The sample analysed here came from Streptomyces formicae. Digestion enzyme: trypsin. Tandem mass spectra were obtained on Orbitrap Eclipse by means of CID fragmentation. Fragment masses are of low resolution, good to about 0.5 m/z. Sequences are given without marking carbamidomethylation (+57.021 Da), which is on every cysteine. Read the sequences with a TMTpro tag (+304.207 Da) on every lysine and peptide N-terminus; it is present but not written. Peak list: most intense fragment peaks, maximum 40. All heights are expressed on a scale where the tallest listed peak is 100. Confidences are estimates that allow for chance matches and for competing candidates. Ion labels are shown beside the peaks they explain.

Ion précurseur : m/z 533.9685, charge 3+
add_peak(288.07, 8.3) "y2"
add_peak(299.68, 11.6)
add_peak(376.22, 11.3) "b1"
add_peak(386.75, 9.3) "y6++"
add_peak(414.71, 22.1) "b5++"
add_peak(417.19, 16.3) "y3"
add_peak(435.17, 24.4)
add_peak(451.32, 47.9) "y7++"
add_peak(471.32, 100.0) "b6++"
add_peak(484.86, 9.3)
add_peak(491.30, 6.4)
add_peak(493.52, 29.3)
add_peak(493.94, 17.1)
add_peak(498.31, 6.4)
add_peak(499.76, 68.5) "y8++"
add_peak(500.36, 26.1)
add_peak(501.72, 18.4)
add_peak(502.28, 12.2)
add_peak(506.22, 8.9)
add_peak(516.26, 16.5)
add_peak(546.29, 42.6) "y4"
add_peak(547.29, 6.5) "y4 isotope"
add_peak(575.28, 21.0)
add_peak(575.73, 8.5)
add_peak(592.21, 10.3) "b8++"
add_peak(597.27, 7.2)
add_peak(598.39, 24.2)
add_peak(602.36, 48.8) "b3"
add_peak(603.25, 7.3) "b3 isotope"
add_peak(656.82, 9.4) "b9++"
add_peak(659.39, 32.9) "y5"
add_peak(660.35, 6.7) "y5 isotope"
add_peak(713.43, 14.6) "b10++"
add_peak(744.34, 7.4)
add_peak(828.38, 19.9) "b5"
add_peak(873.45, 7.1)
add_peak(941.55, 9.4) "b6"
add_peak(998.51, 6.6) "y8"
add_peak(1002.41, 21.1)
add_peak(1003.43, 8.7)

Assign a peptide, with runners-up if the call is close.
APEPELIEELR
Match confidence: 0.99
Also possible: -

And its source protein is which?
CobN component of cobalt chelatase involved in B12 biosynthesis (KY5_6081c, A0A291QHA5), residues 259 to 269.

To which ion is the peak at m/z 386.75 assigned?
m/z 386.75, ion y6++, the last 6 residues (LIEELR), charge 2+.

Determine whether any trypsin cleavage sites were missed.
No.